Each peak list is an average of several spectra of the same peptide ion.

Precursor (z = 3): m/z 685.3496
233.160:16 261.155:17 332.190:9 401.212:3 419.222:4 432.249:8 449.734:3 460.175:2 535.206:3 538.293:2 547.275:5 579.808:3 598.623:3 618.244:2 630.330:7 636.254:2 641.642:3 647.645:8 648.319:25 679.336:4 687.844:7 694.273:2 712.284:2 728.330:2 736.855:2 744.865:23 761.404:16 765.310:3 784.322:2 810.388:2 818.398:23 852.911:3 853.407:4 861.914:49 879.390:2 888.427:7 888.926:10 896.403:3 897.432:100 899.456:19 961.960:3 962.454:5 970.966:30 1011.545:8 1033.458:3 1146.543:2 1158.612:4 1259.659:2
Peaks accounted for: 432.25 y4, 547.28 y5 +D, 648.32 y6 +T, 761.40 y7 +I, 449.73 y8^2+ +H, 1011.55 y9 +I, 1158.61 y10 +F, 579.81 y10^2+, 1259.66 y11 +T, 630.33 y11^2+, 687.84 y12^2+ +D, 744.87 y13^2+ +N, 818.40 y14^2+ +F, 861.91 y15^2+ +S, 897.43 y16^2+ +A, 598.62 y16^3+, 970.97 y17^2+ +F, 647.65 y17^3+, 261.16 b2 +IF, 332.19 b3 +A, 419.22 b4 +S, 896.40 b8, 852.91 y15-H2O^2+, 853.41 y15-NH3^2+, 888.43 y16-H2O^2+, 888.93 y16-NH3^2+, 961.96 y17-H2O^2+, 962.45 y17-NH3^2+, 401.21 b4-H2O, 233.16 a2, 679.34 prec-H2O^3+
Top candidate: IFASFNDTFIHITDLSGR, 99%
Mods: none | Formula: C94H140N24O28 | Intensity explained: 88% | Bonds covered: 14 of 17 | Order not shown by the fragments: L15-R18

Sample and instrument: The sample derives from Zea mays. Fragmentation technique: CID.